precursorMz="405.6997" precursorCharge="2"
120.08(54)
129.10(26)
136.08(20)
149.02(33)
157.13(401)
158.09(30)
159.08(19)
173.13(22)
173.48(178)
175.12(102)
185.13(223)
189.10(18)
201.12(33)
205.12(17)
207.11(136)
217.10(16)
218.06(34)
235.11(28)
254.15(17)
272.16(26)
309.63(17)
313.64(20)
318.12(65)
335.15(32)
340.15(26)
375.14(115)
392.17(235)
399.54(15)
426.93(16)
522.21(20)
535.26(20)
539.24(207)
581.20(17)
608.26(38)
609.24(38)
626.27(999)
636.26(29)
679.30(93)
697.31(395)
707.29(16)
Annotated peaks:
mz,ion
626.27,y5
157.13,a2
697.31,y6
392.17,y3
185.13,b2
539.24,y4
207.11,internal SF-CO
375.14,y3-NH3
175.12,y1
679.30,y6-H2O
318.12,y2-NH3
120.08,immonium F
608.26,y5-H2O
609.24,y5-NH3
218.06,internal GC[Carbamidomethyl]
335.15,y2
158.09,y1-NH3
235.11,internal SF
272.16,b3
340.15,y6-H2O^2
522.21,y4-NH3
313.64,y5^2
159.08,internal AS
254.15,b3-H2O
217.10,internal SF-H2O
Best match: LASFGC[Carbamidomethyl]R (confident, 99%)
Modifications: carbamidomethylation on C6 | Mass error: -0.7 ppm | Matched intensity: 88% | Cleavages seen: 6 of 6 | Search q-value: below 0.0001 | Taxon: Chlamydomonas reinhardtii | Observed mass: 809.385 Da

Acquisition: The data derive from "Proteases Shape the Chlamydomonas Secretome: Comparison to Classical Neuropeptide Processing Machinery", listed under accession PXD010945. The sample comes from Chlamydomonas reinhardtii. Sample conditions: material: soluble secretome of mating gametes; extract: SDS-PAGE gel slice, tryptic digest. Proteins were cut into peptides with trypsin. Acquisition details: instrument Orbitrap Fusion, fragmentation HCD.